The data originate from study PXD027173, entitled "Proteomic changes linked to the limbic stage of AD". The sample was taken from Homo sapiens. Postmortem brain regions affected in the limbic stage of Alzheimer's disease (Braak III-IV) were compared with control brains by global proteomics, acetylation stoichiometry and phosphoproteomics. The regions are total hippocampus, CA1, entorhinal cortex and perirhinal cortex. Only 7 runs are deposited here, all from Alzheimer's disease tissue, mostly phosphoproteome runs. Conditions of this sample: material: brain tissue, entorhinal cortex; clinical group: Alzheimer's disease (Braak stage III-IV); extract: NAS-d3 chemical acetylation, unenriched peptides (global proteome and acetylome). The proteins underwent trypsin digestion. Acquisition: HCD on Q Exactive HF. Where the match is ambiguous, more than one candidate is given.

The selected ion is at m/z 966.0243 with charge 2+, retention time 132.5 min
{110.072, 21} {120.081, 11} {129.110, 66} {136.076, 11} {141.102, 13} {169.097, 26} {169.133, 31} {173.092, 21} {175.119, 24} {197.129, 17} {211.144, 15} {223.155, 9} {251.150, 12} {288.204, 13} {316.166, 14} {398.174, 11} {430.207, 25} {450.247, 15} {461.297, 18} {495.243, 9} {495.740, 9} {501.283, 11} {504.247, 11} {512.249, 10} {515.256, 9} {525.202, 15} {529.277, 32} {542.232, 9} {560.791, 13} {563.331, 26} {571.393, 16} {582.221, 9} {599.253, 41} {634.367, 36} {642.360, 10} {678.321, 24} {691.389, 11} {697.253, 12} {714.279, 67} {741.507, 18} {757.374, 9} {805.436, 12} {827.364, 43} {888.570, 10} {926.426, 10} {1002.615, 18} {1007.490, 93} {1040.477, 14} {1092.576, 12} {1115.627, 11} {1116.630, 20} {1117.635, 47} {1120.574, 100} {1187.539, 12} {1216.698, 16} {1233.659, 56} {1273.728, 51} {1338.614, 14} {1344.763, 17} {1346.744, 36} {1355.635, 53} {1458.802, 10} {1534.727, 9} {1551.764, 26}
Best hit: TAVSNNAGVDNFGLGLLLR
Confidence in the match: confident
Error: +3.5 ppm; Backbone bonds with an ion: 12 of 18; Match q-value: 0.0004; Measured neutral mass: 1930.034 Da
Peak labels: 175.12 is y1; 288.20 is y2; 571.39 is y5; 741.51 is y7; 888.57 is y8; 1002.62 is y9; 1117.64 is y10; 1216.70 is y11; 1273.73 is y12; 1344.76 is y13; 1458.80 is y14; 173.09 is b2; 120.08 is Imm-F